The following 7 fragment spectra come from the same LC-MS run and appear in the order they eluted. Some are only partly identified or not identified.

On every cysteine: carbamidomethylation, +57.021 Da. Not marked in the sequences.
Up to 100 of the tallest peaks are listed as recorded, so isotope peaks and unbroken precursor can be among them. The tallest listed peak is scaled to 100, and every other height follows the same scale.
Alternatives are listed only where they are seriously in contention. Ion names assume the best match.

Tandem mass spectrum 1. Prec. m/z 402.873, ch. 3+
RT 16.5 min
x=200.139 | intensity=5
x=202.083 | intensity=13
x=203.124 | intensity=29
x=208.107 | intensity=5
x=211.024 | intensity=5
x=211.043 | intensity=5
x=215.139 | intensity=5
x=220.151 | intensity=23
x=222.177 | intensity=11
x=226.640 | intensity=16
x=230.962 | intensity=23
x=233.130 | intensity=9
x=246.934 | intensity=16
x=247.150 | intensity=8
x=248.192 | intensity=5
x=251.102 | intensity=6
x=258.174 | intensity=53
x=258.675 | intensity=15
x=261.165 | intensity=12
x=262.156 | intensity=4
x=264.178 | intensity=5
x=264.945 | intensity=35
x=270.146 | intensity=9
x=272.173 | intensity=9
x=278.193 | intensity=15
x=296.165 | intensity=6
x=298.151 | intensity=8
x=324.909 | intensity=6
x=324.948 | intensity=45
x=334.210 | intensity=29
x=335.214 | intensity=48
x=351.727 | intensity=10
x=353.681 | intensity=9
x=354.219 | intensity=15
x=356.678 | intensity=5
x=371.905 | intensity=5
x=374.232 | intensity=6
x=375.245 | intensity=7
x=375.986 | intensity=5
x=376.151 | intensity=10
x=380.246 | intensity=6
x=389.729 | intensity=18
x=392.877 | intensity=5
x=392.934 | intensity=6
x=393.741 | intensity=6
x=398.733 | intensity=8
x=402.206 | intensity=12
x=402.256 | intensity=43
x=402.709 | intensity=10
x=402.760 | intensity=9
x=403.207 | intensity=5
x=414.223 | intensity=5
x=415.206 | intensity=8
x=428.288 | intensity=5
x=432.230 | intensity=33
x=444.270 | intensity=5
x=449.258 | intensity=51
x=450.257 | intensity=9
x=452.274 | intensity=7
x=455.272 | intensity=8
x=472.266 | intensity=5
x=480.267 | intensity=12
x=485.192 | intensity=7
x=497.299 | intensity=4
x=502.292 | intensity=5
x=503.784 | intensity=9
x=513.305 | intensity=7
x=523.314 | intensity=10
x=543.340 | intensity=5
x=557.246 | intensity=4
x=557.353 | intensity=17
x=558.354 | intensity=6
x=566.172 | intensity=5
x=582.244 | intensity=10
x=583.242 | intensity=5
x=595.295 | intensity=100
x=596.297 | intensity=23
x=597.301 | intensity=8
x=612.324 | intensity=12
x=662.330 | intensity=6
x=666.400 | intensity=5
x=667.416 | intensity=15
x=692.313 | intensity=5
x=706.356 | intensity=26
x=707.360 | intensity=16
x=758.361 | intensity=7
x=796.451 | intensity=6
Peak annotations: 278.193 y2 +PR[Label:13C(6)], 335.214 y3 +G, 449.258 y4 +N, 612.324 y5 +Y, 220.151 b2 +GR[Label:13C(6)], 480.267 b4 +PY, 595.295 b5 +D, 298.151 b5^2, 758.361 b6 +Y, 261.165 y2-NH3, 432.230 y4-NH3, 203.124 b2-NH3, 452.274 a4, 376.151 internal PYD, 450.257 y4 13C, 596.297 b5 13C, 597.301 b5 13C2
Likeliest peptide: GR[Label:13C(6)]PYDYNGPR[Label:13C(6)] (99%)

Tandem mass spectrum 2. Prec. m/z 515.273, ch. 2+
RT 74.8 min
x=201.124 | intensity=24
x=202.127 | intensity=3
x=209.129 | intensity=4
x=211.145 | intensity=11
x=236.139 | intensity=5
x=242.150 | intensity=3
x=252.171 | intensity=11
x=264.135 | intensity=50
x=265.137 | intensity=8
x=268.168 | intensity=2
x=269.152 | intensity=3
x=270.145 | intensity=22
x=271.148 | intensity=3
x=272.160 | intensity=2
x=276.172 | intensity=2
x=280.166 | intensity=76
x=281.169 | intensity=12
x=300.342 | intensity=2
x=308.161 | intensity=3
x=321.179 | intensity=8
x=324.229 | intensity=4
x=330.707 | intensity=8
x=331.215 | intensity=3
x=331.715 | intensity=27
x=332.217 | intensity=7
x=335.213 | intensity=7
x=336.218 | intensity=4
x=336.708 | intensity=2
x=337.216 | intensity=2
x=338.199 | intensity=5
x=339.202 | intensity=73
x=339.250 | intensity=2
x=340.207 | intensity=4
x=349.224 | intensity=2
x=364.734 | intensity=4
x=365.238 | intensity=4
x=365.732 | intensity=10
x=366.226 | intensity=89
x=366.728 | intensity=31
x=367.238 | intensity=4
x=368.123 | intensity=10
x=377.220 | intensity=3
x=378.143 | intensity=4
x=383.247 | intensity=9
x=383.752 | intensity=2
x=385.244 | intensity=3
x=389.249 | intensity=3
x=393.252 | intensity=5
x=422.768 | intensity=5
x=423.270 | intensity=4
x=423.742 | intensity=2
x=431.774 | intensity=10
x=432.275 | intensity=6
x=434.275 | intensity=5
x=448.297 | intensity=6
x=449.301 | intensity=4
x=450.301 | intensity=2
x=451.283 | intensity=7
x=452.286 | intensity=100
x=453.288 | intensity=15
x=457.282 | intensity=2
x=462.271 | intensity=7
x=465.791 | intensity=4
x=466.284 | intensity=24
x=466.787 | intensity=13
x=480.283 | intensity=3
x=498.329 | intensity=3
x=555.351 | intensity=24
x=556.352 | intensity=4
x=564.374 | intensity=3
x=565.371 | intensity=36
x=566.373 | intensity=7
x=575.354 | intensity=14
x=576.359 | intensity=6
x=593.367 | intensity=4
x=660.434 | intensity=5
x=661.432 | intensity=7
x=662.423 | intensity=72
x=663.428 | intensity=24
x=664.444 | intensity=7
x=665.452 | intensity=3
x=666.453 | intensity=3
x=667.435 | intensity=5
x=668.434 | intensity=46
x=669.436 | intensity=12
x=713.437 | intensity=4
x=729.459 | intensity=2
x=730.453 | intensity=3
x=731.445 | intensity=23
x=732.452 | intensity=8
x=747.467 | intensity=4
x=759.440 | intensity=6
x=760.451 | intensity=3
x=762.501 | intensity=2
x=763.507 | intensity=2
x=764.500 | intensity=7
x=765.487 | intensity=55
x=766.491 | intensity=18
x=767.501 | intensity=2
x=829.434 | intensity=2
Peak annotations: 268.168 y2 +SR[Label:13C(6)], 565.371 y5 +ALI, 662.423 y6 +P, 331.715 y6^2, 201.124 b2 +TV, 368.123 b3 +S[Phospho], 731.445 y7-H3PO4, 366.226 y7-H3PO4^2, 270.145 b3-H3PO4, 466.284 prec-H3PO4^2, 202.127 b2 13C, 271.148 b3-H3PO4 13C, 332.217 y6^2 13C, 366.728 y7-H3PO4^2 13C, 466.787 prec-H3PO4^2 13C, 566.373 y5 13C, 663.428 y6 13C, 732.452 y7-H3PO4 13C
Likeliest peptide: TVS[Phospho]PALISR[Label:13C(6)] (70%) / TVS[Phospho]PLAISR[Label:13C(6)] (20%)

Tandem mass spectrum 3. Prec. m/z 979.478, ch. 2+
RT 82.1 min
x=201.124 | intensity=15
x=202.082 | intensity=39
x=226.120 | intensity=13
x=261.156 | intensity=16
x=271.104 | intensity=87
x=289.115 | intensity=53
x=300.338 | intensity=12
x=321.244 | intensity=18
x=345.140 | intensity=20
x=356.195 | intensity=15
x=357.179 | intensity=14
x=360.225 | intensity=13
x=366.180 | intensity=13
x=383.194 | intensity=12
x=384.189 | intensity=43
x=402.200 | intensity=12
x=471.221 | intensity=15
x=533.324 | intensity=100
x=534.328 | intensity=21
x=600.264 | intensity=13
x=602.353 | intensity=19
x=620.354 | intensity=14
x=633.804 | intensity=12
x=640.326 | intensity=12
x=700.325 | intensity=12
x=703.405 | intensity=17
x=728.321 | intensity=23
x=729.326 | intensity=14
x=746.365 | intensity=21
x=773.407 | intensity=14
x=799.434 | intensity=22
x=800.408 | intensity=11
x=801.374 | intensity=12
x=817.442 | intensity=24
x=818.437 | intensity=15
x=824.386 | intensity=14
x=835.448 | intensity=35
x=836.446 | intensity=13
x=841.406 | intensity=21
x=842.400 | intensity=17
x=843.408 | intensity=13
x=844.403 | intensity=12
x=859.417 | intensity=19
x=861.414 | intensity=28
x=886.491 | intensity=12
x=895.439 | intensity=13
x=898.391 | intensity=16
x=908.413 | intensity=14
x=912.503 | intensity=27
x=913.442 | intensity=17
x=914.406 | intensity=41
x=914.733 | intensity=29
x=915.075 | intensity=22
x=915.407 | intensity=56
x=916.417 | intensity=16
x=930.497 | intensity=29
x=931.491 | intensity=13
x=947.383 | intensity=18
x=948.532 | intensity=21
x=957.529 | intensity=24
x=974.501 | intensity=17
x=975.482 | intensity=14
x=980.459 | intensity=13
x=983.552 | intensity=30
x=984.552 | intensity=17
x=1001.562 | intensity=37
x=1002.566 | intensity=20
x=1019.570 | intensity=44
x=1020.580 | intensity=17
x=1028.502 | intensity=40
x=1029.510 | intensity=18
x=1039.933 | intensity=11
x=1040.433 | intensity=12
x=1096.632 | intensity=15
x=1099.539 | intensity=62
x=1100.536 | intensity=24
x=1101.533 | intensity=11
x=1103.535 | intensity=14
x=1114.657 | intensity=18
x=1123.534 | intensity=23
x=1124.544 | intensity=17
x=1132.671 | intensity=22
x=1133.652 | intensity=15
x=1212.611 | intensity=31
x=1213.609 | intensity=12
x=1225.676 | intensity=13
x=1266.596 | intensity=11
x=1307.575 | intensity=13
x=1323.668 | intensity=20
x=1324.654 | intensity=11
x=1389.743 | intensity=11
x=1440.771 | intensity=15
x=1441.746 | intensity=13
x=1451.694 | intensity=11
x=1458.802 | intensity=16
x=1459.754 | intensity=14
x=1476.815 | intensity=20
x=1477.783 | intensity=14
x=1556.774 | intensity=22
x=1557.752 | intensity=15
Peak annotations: 321.244 y3 +AVK[Label:2H(4)], 533.324 y5 +PD, 700.325 y6 +S[Phospho], 801.374 y7 +T, 915.407 y8 +N, 1028.502 y9 +I, 1099.539 y10 +A, 1212.611 y11 +L, 202.082 b2 +SN, 289.115 b3 +S, 402.200 b4 +L, 859.417 b8, 602.353 y6-H3PO4, 817.442 y8-H3PO4, 898.391 y8-NH3, 1001.562 y10-H3PO4, 1114.657 y11-H3PO4, 1323.668 y12-NH3, 271.104 b3-H2O, 384.189 b4-H2O, 471.221 b5-H2O, 600.264 b6-H2O, 728.321 b7-H2O, 841.406 b8-H2O, 930.497 prec-H3PO4^2, 201.124 internal SL, 345.140 internal SEQ, 383.194 internal PDAV, 534.328 y5 13C, 729.326 b7-H2O 13C, 916.417 y8 13C, 1002.566 y10-H3PO4 13C, 1029.510 y9 13C, 1100.536 y10 13C, 1101.533 y10 13C2, 1213.609 y11 13C
Likeliest peptide: SNSLSEQLAINTS[Phospho]PDAVK[Label:2H(4)] (95%)

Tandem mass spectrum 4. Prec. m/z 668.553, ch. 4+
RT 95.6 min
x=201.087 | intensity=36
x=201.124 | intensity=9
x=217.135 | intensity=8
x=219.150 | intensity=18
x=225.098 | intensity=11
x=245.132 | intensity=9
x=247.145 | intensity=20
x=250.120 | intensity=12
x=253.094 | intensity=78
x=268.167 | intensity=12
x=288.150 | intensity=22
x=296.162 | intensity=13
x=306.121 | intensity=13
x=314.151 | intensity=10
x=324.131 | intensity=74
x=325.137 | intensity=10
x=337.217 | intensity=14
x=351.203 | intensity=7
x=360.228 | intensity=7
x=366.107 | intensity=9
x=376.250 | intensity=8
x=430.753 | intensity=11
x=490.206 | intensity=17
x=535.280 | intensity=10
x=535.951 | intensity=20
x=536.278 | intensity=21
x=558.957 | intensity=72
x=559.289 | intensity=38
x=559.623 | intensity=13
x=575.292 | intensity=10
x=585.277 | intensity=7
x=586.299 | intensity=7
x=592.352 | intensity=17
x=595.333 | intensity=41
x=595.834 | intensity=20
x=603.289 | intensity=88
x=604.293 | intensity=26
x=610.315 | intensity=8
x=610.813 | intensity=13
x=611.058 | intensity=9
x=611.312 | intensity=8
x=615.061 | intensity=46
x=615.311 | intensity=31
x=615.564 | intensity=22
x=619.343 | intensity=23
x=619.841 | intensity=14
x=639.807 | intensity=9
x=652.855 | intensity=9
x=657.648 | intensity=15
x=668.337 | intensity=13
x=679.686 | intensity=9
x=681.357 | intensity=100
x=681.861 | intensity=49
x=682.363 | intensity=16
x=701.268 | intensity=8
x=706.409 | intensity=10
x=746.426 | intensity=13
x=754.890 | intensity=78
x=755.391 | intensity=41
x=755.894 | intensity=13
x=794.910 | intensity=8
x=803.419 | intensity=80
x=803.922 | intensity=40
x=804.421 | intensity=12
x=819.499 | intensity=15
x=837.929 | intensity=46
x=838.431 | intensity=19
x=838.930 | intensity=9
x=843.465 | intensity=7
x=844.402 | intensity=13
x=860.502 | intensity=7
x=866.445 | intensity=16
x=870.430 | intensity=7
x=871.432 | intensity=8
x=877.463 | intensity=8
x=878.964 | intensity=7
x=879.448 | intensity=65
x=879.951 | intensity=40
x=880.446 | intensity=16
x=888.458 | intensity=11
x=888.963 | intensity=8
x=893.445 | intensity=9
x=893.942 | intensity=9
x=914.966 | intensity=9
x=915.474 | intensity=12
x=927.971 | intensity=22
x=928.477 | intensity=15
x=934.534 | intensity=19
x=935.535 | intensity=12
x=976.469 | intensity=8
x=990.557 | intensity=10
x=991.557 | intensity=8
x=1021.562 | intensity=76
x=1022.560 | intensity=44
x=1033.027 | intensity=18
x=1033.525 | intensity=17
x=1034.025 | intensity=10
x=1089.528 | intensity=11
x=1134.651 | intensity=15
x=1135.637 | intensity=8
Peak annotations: 860.502 y7, 430.753 y7^2, 595.333 y10^2 +SLE, 681.357 y12^2 +GD, 754.890 y13^2 +F, 803.419 y14^2 +P, 535.951 y14^3, 657.648 y17^3 +PTS[Phospho], 253.094 b2 +DH, 324.131 b3 +A, 701.268 b6 +PS[Phospho]I, 843.465 y7-NH3, 794.910 y14-NH3^2, 837.929 y15-H3PO4^2, 888.458 y16-H3PO4^2, 306.121 b3-H2O, 490.206 b5-H3PO4, 603.289 b6-H3PO4, 225.098 a2, 201.124 internal SL, 366.107 internal PTS[Phospho], 325.137 b3 13C, 595.834 y10^2 13C, 604.293 b6-H3PO4 13C, 681.861 y12^2 13C, 682.363 y12^2 13C2, 755.391 y13^2 13C, 755.894 y13^2 13C2, 803.922 y14^2 13C, 804.421 y14^2 13C2, 838.431 y15-H3PO4^2 13C, 838.930 y15-H3PO4^2 13C2, 888.963 y16-H3PO4^2 13C
Likeliest peptide: DHAPS[Phospho]IPTS[Phospho]PFGDSLESSTELR[Label:13C(6)]R[Label:13C(6)] (95%)

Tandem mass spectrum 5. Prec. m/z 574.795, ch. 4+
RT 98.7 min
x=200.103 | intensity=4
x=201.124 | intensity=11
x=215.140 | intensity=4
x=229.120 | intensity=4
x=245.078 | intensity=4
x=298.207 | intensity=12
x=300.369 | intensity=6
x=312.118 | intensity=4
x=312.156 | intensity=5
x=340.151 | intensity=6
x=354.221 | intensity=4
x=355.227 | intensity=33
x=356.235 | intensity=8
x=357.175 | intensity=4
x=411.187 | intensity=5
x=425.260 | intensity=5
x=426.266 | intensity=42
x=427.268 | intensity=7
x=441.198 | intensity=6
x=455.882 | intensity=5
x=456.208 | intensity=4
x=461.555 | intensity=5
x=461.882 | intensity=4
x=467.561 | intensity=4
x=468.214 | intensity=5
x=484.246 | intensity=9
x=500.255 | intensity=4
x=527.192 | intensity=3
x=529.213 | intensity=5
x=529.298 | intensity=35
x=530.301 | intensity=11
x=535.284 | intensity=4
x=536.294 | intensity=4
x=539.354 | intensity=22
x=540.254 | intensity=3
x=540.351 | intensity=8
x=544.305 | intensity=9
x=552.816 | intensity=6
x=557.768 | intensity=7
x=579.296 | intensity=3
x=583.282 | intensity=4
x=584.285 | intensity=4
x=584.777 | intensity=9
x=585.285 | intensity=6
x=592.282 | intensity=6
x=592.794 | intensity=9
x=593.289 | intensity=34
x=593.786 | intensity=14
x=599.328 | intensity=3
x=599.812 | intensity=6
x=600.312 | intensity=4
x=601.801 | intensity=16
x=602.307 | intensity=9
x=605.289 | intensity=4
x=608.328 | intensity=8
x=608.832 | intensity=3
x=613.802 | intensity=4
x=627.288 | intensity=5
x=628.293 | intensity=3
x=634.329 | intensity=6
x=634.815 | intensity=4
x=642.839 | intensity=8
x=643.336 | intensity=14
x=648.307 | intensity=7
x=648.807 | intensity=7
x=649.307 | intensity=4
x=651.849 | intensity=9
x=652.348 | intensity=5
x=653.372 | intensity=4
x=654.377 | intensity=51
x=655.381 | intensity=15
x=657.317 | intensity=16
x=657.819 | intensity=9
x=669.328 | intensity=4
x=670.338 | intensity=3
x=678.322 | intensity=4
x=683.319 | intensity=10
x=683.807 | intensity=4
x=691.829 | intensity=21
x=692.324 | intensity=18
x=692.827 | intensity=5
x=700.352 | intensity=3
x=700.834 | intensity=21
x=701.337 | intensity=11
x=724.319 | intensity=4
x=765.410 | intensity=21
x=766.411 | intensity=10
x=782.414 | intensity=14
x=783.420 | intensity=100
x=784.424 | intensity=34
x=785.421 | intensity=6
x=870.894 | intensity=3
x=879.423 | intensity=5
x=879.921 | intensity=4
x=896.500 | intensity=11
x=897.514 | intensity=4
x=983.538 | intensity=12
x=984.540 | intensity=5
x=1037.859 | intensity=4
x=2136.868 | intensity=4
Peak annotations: 298.207 y2 +FK[Label:2H(4)], 355.227 y3 +G, 426.266 y4 +A, 539.354 y5 +L, 654.377 y6 +D, 783.420 y7 +E, 896.500 y8 +L, 983.538 y9 +S, 724.319 b5, 557.768 b8^2 +K[Label:2H(4)]EE, 593.289 b9^2 +A, 657.317 b10^2 +Q, 700.834 b11^2 +S, 467.561 b11^3, 879.423 b14^2 +LED, 765.410 y7-H2O, 529.298 b4-H3PO4, 484.246 b7-H2O^2, 544.305 b9-H3PO4^2, 584.777 b9-NH3^2, 608.328 b10-H3PO4^2, 648.307 b10-H2O^2, 651.849 b11-H3PO4^2, 691.829 b11-H2O^2, 870.894 b14-NH3^2, 200.103 internal AQ, 201.124 internal SL, 229.120 internal DL, 245.078 internal ED, 357.175 internal DLAG, 441.198 internal PR[Label:13C(6)]T[Phospho], 356.235 y3 13C, 427.268 y4 13C, 530.301 b4-H3PO4 13C, 593.786 b9^2 13C, 608.832 b10-H3PO4^2 13C, 648.807 b10-H2O^2 13C, 649.307 b10-H2O^2 13C2, 652.348 b11-H3PO4^2 13C, 655.381 y6 13C, 657.819 b10^2 13C, 701.337 b11^2 13C, 766.411 y7-H2O 13C, 784.424 y7 13C, 785.421 y7 13C2, 879.921 b14^2 13C, 984.540 y9 13C
Likeliest peptide: WPR[Label:13C(6)]T[Phospho]PK[Label:2H(4)]EEAQSLEDLAGFK[Label:2H(4)] (99%)

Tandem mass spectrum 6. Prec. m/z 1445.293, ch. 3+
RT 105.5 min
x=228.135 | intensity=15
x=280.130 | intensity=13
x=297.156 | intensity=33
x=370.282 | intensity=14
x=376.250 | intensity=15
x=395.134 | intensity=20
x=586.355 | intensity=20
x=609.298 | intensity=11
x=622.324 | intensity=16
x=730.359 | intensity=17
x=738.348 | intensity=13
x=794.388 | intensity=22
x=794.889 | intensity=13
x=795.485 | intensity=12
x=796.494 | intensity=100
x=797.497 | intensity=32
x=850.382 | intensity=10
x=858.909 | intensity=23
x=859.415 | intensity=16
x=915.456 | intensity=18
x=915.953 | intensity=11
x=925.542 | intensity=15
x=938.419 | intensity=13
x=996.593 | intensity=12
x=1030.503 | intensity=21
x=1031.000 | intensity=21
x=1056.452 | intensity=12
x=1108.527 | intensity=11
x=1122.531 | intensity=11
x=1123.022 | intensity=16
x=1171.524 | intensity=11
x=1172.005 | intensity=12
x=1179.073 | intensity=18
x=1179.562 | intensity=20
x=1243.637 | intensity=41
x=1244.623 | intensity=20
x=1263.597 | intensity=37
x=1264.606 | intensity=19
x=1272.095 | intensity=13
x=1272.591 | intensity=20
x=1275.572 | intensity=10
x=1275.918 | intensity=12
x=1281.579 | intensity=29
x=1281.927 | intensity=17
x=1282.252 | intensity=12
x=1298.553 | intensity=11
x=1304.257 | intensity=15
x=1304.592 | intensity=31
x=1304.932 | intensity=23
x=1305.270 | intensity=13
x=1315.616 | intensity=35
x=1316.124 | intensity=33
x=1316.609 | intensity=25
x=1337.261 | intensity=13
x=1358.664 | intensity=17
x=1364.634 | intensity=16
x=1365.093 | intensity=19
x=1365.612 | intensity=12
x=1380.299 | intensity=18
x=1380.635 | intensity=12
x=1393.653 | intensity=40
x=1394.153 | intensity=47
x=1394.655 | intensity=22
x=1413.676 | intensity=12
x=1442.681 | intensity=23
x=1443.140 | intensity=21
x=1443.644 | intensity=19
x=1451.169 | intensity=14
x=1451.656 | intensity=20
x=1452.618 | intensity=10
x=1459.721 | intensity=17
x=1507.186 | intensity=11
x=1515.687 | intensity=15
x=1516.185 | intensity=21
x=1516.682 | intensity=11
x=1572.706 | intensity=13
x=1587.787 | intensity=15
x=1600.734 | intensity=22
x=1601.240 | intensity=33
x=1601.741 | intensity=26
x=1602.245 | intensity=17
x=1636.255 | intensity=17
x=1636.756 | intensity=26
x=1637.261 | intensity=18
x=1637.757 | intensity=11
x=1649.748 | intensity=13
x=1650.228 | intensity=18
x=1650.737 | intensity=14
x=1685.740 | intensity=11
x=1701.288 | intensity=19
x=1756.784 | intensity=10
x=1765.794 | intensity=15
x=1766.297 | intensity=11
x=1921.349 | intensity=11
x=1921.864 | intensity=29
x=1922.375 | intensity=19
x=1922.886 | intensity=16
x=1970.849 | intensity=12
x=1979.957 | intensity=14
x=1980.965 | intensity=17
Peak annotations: 370.282 y3 +GR[Label:13C(6)]K[Label:2H(4)], 586.355 y5 +SE, 796.494 y7 +PL, 925.542 y8 +E, 996.593 y9 +A, 1243.637 y11 +SC, 622.324 y11^2, 1358.664 y12 +D, 1459.721 y13 +T, 730.359 y13^2, 1587.787 y14 +Q, 794.388 y14^2, 858.909 y15^2 +E, 915.456 y16^2 +L, 1030.503 y18^2 +TE, 1171.524 y20^2 +S[Phospho]D, 1649.748 y30^2, 228.135 b2 +NL, 395.134 b3 +S[Phospho], 1442.681 y13-NH3, 850.382 y15-NH3^2, 1122.531 y20-H3PO4^2, 1179.073 y21-H3PO4^2, 1272.095 y23-H3PO4^2, 1315.616 y24-H3PO4^2, 1393.653 y26-H3PO4^2, 1451.169 y27-H3PO4^2, 1515.687 y28-H3PO4^2, 1600.734 y30-H3PO4^2, 1636.255 y31-H3PO4^2, 1921.349 y36-H3PO4^2, 297.156 b3-H3PO4, 609.298 b6-H3PO4, 738.348 b7-H3PO4, 938.419 b9-H3PO4, 1108.527 b11-H3PO4, 794.889 y14^2 13C, 797.497 y7 13C, 859.415 y15^2 13C, 915.953 y16^2 13C, 1031.000 y18^2 13C, 1272.591 y23-H3PO4^2 13C, 1316.124 y24-H3PO4^2 13C, 1394.153 y26-H3PO4^2 13C, 1394.655 y26-H3PO4^2 13C2, 1516.185 y28-H3PO4^2 13C, 1516.682 y28-H3PO4^2 13C2, 1601.240 y30-H3PO4^2 13C, 1601.741 y30-H3PO4^2 13C2, 1602.245 y30-H3PO4^2 13C3, 1636.756 y31-H3PO4^2 13C, 1637.261 y31-H3PO4^2 13C2, 1637.757 y31-H3PO4^2 13C3, 1921.864 y36-H3PO4^2 13C, 1922.375 y36-H3PO4^2 13C2, 1922.886 y36-H3PO4^2 13C3
Likeliest peptide: NLS[Phospho]PSQEEAGLEDGVSGEIS[Phospho]DTELEQTDSCAEPLSEGR[Label:13C(6)]K[Label:2H(4)] (95%)

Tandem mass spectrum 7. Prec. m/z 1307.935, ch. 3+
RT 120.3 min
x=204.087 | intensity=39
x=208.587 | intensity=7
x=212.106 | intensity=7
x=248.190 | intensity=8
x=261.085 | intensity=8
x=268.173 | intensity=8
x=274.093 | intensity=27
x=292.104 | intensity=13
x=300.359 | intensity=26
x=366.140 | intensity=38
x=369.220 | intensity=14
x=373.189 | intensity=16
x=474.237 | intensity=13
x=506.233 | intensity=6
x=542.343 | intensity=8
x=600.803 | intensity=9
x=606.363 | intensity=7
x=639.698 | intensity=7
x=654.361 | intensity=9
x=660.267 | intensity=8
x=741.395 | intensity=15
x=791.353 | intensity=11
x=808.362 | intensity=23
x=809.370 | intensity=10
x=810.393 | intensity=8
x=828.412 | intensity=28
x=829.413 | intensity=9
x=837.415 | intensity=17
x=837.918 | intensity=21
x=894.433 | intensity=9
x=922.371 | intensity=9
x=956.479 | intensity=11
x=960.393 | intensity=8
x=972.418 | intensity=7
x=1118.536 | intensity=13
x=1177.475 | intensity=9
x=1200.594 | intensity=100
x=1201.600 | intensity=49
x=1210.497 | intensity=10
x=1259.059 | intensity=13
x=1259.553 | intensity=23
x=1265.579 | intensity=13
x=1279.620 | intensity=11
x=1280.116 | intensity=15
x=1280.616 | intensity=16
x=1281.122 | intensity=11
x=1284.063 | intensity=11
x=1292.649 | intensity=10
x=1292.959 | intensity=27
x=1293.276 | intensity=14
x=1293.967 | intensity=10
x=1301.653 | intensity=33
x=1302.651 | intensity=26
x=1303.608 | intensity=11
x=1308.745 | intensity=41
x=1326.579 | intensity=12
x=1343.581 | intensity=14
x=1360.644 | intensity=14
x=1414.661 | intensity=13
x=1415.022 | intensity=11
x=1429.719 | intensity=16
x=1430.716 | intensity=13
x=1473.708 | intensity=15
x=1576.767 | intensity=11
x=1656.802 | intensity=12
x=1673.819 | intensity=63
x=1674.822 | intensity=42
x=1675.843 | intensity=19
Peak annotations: 268.173 y2 +SR[Label:13C(6)], 369.220 y3 +T, 654.361 y6 +GLD, 741.395 y7 +S, 828.412 y8 +S, 956.479 y9 +Q, 1200.594 y11 +PF, 600.803 y11^2, 1301.653 y12 +T, 1429.719 y13 +Q, 1576.767 y14 +F, 1673.819 y15 +P, 837.415 y15^2, 810.393 y8-H2O, 1656.802 y15-NH3, 808.362 b8-H3PO4, 1118.536 b11-H3PO4, 1360.644 b13-H3PO4, 1473.708 b14-H3PO4, 212.106 internal PN, 373.189 internal PFQ, 474.237 internal PFQT, 809.370 b8-H3PO4 13C, 829.413 y8 13C, 837.918 y15^2 13C, 1201.600 y11 13C, 1302.651 y12 13C, 1430.716 y13 13C, 1674.822 y15 13C
Likeliest peptide: GQYYGGS[Phospho]LPNVNQIGSGTM[Oxidation]DLPFQTPFQSSGLDTSR[Label:13C(6)] (85%)

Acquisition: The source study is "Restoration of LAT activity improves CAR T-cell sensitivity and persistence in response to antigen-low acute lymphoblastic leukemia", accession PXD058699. Taxon: Homo sapiens. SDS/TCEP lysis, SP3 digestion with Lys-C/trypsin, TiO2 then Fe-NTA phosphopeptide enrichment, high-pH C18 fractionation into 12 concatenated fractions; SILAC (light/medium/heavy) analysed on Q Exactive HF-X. Recorded for this sample: strain: Jurkat (CD22BBz CAR clone) co-incubated with NALM6; material: cells; time: 15 min co-incubation; extract: phosphopeptides (TiO2 and Fe-NTA enrichment); fraction: high pH fraction 6. The proteins had been digested by trypsin. Spectra from Q Exactive HF-X, fragmentation method HCD.